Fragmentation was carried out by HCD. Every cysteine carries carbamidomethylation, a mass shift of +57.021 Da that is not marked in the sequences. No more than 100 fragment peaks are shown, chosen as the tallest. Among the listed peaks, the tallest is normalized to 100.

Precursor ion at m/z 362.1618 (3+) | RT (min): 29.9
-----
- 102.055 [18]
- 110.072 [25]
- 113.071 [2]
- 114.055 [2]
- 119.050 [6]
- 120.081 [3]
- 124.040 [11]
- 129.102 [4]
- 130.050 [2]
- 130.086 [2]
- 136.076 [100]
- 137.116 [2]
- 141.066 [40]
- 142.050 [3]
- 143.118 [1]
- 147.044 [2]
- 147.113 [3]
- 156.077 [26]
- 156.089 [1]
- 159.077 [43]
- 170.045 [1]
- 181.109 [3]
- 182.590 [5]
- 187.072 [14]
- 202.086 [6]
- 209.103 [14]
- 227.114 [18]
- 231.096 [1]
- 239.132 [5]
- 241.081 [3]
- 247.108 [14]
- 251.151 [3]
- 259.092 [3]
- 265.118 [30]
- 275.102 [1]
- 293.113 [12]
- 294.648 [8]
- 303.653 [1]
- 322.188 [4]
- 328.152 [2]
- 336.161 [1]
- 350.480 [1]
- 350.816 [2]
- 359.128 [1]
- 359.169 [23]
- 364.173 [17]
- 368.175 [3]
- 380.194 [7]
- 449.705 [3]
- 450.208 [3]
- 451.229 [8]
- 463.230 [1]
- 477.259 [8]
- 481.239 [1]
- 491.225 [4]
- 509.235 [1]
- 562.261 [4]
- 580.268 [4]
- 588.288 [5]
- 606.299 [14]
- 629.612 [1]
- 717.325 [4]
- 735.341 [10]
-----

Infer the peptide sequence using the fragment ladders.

Given a precursor m/z of 362.1618 and a charge of 3+, the neutral mass equals 1083.464 Da.

y series | from C-terminus | start H2O + H+ (19.018):
y1 156.077: +137.059 = H
y2 227.114: +71.037 = A
y3 364.173: +137.059 = H
y4 477.259: +113.086 = L/I
y5 606.299: +129.040 = E
y6 735.341: +129.042 = E
Gap from the last y ion to MH+: 349.13 = tentatively W + Y, order unknown

Combined: <gap 349.13>EELHAH. These steps give only the mass of each gap. Any L could be I.

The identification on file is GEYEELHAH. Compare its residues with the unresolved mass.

Gap 349.13 -> GEY (349.127)
Peptide mass: 1083.462 Da (calculated).

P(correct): 99%
Annotation:
- imm. E, 102.055
- imm. H, 110.072
- imm. Y, 136.076
- y(1), 156.077
- a(2), 159.077
- y(3)++, 182.590
- b(2), 187.072
- y(2)-H2O, 209.103
- y(2), 227.114
- int EE-CO, 231.096
- y(4)++, 239.132
- int EE-H2O, 241.081
- int LH, 251.151
- int EE, 259.092
- int EY-CO, 265.118
- int EY-H2O, 275.102
- int EY, 293.113
- y(5)-H2O++, 294.648
- y(5)++, 303.653
- int LHA, 322.188
- y(6)-H2O++, 359.169
- y(3), 364.173
- y(6)++, 368.175
- int ELH, 380.194
- y(7)++, 449.705
- y(7)++ iso1, 450.208
- int ELHA, 451.229
- y(4), 477.259
- int EELH, 509.235
- y(5)-H2O, 588.288
- y(5), 606.299
- y(6)-H2O, 717.325
- y(6), 735.341